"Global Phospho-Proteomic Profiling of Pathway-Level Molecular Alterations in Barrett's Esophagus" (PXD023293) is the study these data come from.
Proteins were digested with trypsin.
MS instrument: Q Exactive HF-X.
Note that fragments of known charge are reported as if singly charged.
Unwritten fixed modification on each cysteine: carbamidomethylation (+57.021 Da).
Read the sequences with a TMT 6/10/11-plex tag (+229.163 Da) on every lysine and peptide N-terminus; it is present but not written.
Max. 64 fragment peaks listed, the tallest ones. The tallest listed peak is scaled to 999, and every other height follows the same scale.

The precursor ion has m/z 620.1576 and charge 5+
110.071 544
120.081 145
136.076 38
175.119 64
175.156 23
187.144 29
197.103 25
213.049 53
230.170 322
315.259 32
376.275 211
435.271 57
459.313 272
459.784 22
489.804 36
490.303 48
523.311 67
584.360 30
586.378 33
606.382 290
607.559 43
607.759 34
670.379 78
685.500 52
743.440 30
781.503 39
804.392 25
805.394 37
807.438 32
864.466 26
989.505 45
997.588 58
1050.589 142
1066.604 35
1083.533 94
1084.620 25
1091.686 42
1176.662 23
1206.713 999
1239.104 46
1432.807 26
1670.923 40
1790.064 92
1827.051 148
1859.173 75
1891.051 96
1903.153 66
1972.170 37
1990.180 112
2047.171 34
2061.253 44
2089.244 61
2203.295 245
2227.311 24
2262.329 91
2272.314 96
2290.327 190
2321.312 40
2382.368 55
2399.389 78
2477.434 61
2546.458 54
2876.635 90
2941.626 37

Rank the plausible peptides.
  LYDKIDPEKLSVNSHFM[Oxidation]K, very high, 99%

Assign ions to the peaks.
1206.71 is b6; 110.07 is Imm-H; 230.17 is whole tag; 606.38 is y3-CH4SO; 459.31 is y2-CH4SO; 2203.30 is b13; 376.28 is y1; 2290.33 is b14; 1827.05 is y12-CH4SO; 120.08 is Imm-F; 1990.18 is b11; 2272.31 is b14-H2O; 1891.05 is y12; 1790.06 is b9; 2262.33 is a14; 670.38 is y3; 523.31 is y2; 1903.15 is b10; 2089.24 is b12; 2061.25 is a12; 1091.69 is b5; 136.08 is Imm-Y; 1972.17 is b11-H2O; 489.80 is b4^2; 586.38 is internal-DKI; 315.26 is a1; 807.44 is y4; 584.36 is internal-PEK; 743.44 is y4-CH4SO; 1432.81 is b8

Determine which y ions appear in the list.
y1, y2, y3, y4 and y12.

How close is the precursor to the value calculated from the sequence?
Error in ppm: +0.5 (calculated m/z 620.1573).